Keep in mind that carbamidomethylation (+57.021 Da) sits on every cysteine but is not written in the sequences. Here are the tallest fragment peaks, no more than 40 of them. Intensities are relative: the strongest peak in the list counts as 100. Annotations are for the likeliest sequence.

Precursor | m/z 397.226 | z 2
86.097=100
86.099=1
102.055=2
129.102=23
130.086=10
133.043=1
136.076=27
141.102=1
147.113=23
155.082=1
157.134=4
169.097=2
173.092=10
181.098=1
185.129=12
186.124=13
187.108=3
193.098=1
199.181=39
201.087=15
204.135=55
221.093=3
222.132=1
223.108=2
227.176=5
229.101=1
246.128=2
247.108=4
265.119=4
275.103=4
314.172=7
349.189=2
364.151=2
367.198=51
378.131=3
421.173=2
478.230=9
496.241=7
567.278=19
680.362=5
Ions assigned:
86.097	imm(L/I)
102.055	imm(E)
129.102	y1-H2O
130.086	y1-NH3
136.076	imm(Y)
147.113	y1
157.134	int IA-CO
173.092	int AE-CO
185.129	int IA
186.124	y2-H2O
187.108	y2-NH3
193.098	int YG-CO
199.181	a2
201.087	int AE
204.135	y2
221.093	int YG
227.176	b2
314.172	int IAE
349.189	y3-H2O
364.151	int AEY
367.198	y3
421.173	int AEYG
478.230	y4-H2O
496.241	y4
567.278	y5
680.362	y6
Proposed peptide: IIAEYGK, probability 99%
Modified residues: none
Monoisotopic mass: 792.4382 Da
Share of listed intensity explained: 94%
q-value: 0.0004
Protein match: Oxidoreductase, short chain dehydrogenase/reductase family protein (HMPREF0397_1946, D5RFG1)
Position in protein: 86-92
Species: Fusobacterium nucleatum
Order not shown by the fragments: none

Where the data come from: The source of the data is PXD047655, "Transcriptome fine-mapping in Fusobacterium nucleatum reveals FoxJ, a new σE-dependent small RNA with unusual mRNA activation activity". The sample analysed here came from Fusobacterium nucleatum subsp. nucleatum ATCC 23726. Conditions of this sample: strain: ATCC 23726; material: cells; genome: NZ_CP028109.1. The digesting enzyme was trypsin. Mass spectrometer: Orbitrap Fusion. Fragmentation method: HCD.